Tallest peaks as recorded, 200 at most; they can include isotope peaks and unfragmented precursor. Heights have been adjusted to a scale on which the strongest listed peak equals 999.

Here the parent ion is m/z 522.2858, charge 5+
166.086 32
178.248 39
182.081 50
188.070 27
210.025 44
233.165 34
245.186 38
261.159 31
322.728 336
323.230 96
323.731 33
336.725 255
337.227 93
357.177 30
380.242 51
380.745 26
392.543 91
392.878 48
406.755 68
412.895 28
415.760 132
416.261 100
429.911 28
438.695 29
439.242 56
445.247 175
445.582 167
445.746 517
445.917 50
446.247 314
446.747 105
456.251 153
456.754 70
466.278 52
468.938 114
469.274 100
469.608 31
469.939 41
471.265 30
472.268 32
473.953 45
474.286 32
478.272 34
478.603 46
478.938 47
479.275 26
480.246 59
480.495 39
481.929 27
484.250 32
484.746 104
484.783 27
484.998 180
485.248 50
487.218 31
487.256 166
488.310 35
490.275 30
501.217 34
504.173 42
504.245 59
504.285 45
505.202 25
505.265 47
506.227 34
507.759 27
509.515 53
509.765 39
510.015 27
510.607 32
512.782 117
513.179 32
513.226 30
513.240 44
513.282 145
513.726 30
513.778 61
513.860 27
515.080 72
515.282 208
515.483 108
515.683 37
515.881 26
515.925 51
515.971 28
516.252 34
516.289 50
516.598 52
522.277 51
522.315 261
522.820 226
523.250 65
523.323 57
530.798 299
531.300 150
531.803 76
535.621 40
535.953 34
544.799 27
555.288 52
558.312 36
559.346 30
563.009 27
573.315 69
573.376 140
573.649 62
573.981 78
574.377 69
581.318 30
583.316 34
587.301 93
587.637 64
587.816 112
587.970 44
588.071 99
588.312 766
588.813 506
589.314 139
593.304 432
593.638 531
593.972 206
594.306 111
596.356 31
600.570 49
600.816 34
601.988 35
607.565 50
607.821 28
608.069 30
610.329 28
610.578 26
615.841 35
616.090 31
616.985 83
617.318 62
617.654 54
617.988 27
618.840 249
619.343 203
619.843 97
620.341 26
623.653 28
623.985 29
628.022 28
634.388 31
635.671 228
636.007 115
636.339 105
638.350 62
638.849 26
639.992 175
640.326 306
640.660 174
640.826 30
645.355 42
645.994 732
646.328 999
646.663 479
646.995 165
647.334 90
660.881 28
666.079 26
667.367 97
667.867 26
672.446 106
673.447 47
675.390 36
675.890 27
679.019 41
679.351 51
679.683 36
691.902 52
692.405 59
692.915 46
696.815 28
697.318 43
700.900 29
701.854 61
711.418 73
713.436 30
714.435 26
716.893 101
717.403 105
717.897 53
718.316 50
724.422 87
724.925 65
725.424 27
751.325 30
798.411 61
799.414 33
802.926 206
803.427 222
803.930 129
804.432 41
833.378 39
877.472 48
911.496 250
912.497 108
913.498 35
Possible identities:
* FLKLAVSAPHDGPVDGLPRIADRY: fairly high
Modifications: none
Monoisotopic mass: 2606.3969 Da
Precursor mass error: -1.6 ppm
Protein: Sulfatase N-terminal domain-containing protein (CHLRE_04g226050v5, A0A2K3DUM3)
Residues: 179-202
Protein's organism: Chlamydomonas reinhardtii
Observed mass: 2606.393 Da
Order not shown by the fragments: F1-L2, K3-A5, P9-G12, P18-R23
Identified fragments:
* 182.081 = y1
* 233.165 = a2
* 261.159 = b2
* 336.725 = b6^2+
* 337.227 = b6^2+ M+1
* 380.242 = b7^2+
* 380.745 = b7^2+ M+1
* 392.543 = y10^3+
* 392.878 = y10^3+ M+1
* 406.755 = b8-H2O^2+
* 412.895 = b12^3+
* 415.760 = b8^2+
* 416.261 = b8^2+ M+1
* 445.247 = b13^3+
* 445.582 = b13^3+ M+1
* 445.746 = y7^2+
* 445.917 = b13^3+ M+2
* 446.247 = y7^2+ M+1
* 446.747 = y7^2+ M+2
* 478.272 = b14^3+
* 478.603 = b14^3+ M+1
* 478.938 = b14^3+ M+2
* 479.275 = b14^3+ M+3
* 530.798 = y9^2+
* 531.300 = y9^2+ M+1
* 531.803 = y9^2+ M+2
* 535.621 = b16^3+
* 535.953 = b16^3+ M+1
* 573.315 = b17^3+
* 573.376 = b5
* 573.649 = b17^3+ M+1
* 573.981 = b17^3+ M+2
* 574.377 = b5 M+1
* 588.312 = y10^2+
* 588.813 = y10^2+ M+1
* 589.314 = y10^2+ M+2
* 593.304 = y16^3+
* 593.638 = y16^3+ M+1
* 593.972 = y16^3+ M+2
* 594.306 = y16^3+ M+3
* 610.329 = b12-NH3^2+
* 616.985 = y17^3+
* 617.318 = y17^3+ M+1
* 617.654 = y17^3+ M+2
* 617.988 = y17^3+ M+3
* 618.840 = b12^2+
* 619.343 = b12^2+ M+1
* 619.843 = b12^2+ M+2
* 620.341 = b12^2+ M+3
* 645.994 = y18^3+
* 646.328 = y18^3+ M+1
* 646.663 = y18^3+ M+2
* 646.995 = y18^3+ M+3
* 667.367 = b13^2+
* 667.867 = b13^2+ M+1
* 672.446 = b6
* 673.447 = b6 M+1
* 679.019 = y19^3+
* 679.351 = y19^3+ M+1
* 679.683 = y19^3+ M+2
* 802.926 = b16^2+
* 803.427 = b16^2+ M+1
* 803.930 = b16^2+ M+2
* 804.432 = b16^2+ M+3

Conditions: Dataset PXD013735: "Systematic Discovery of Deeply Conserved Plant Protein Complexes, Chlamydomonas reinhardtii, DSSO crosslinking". The sample comes from Chlamydomonas reinhardtii. Co-fractionation and crosslinking mass spectrometry to discover conserved protein complexes in Chlamydomonas reinhardtii. A native cell extract was separated by size exclusion chromatography. Each fraction was crosslinked with DSSO and digested with trypsin or chymotrypsin, and each digest was run twice. Conditions of this sample: run type: fraction series; strain: UTEX 90; material: whole-cell native extract; treatment: DSSO crosslinking (0.5 mM, 1 hour); extract: size exclusion chromatography fraction of native extract; fraction: SEC fraction 14. Proteolysis: chymotrypsin. Tandem mass spectra were obtained on Orbitrap Fusion Lumos by means of CID fragmentation.